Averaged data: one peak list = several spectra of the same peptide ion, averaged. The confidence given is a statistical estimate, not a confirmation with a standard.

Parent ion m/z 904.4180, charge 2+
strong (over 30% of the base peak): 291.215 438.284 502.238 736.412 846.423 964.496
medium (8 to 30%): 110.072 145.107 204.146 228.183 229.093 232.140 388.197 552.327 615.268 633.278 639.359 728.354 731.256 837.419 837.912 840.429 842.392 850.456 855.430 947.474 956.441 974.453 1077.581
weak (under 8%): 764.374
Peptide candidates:
1. [+144.1021]-SSS[+79.9663]NMINNPSNFK[+144.1021] 0.65
2. [+144.1021]-SS[+79.9663]SNMINNPSNFK[+144.1021] 0.30
These differ only in where the modification sits.
Annotation (best match): {"145.11": "cleaved tag", "204.15": "a_1", "229.09": "int NN", "232.14": "b_1", "291.22": "y_1", "388.20": "b_3-H3PO4", "438.28": "y_2", "502.24": "b_4-H3PO4", "552.33": "y_3", "633.28": "b_5-H3PO4", "639.36": "y_4", "731.26": "b_5", "736.41": "y_5", "850.46": "y_6", "855.43": "precursor-H3PO4^2", "947.47": "y_7-NH3", "964.50": "y_7", "974.45": "b_8-H3PO4", "1077.58": "y_8"}

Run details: The sample originates from Plasmodium falciparum. Fragmentation method: HCD.